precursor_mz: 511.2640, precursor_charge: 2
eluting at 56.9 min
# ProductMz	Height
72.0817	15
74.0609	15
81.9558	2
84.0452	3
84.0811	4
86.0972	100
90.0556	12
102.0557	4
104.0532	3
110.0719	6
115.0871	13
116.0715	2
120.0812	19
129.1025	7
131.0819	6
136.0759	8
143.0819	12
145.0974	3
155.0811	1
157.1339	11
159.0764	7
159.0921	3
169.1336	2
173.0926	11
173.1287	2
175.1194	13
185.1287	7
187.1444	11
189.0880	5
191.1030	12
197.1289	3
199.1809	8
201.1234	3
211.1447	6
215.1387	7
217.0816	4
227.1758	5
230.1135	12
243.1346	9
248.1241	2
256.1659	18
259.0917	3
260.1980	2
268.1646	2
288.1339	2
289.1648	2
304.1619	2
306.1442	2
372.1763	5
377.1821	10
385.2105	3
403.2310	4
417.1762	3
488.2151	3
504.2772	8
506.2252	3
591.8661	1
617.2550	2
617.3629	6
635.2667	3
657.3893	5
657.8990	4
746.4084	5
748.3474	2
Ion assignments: 90.06 y1 +A, 191.10 y2 +T, 248.12 y3 +G, 143.08 b2 +AA, 256.17 b3 +L, 173.09 y2-H2O, 230.11 y3-H2O, 377.18 y4-H2O, 506.23 y5-H2O, 635.27 y6-H2O, 748.35 y7-H2O, 115.09 a2, 131.08 GT-CO internal, 157.13 AL-CO internal, 159.08 GT internal, 185.13 AL internal, 199.18 LL-CO internal, 215.14 LE-CO internal, 227.18 LL internal, 243.13 LE internal, 259.09 EE internal, 288.13 FGT-H2O internal, 306.14 FGT internal, 372.18 LEE internal, 74.06 Imm-T, 84.05 Imm-E-H2O, 86.10 Imm-L/I, 102.06 Imm-E, 120.08 Imm-F
Sequences that fit: {"AALLEEFGTA": 0.99}
Modifications: none | Formula: C46H72N10O16 | Mass error: +0.7 ppm | Backbone bonds with an ion: 5 of 9 | Protein match: Integration host factor-like protein (Partial) putative coiled-coil domain (FRAAL5232, Q0RF83) | Order not shown by the fragments: L4-F7

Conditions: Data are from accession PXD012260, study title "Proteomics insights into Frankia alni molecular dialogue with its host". The sample was taken from Frankia alni ACN14a. The sample: strain: ACN14a. Peptides were generated by digestion with trypsin. The instrument was Q Exactive.